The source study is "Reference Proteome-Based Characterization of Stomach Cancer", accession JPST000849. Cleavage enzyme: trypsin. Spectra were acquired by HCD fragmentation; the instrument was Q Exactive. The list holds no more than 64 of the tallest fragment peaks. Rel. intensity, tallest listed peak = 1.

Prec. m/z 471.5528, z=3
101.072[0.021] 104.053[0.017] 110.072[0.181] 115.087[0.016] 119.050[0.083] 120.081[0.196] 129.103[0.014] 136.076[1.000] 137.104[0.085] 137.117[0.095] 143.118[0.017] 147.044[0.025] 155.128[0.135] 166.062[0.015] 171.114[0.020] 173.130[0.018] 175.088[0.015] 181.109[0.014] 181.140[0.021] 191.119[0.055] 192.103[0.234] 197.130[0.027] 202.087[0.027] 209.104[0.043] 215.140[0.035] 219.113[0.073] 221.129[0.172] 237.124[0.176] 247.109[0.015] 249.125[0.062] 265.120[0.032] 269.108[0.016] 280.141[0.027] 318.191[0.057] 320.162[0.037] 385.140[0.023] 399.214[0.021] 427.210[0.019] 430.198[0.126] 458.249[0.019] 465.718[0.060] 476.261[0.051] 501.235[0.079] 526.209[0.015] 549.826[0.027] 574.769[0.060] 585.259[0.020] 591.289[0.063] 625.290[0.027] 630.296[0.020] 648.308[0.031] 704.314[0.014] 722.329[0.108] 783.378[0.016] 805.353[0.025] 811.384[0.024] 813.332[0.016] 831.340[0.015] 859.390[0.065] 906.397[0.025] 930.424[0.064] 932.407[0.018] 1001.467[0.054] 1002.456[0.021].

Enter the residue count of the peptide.
It contains 12 residues.

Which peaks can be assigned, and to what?
y1 at 155.13; y2 at 318.19; y4 at 476.26; y5 at 591.29; y6 at 722.33; y7 at 859.39; y7²⁺ at 430.20; y8 at 930.42; y8²⁺ at 465.72; y9 at 1001.47; y9²⁺ at 501.24; y10²⁺ at 574.77; y11²⁺ at 625.29; b2 at 265.12; y1-H2O at 137.12; y4-H2O at 458.25; y6-H2O at 704.31; b2-H2O at 247.11; a2 at 237.12; AH-CO internal at 181.11; FA-CO internal at 191.12; AH internal at 209.10; FA internal at 219.11; TF-CO internal at 221.13; TF internal at 249.13; HM internal at 269.11; AAH internal at 280.14; TFA internal at 320.16; FAAH internal at 427.21; Imm-M at 104.05; Imm-H at 110.07; Imm-F at 120.08; Imm-Y at 136.08

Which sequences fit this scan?
YTFAAHMDGTYK(+8) [99%]

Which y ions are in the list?
y1, y2, y4, y5, y6, y7, y8, y9, y10 and y11.

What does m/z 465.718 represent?
The peak at m/z 465.718 is y8²⁺: the last 8 residues (AHMDGTYK), charge 2+.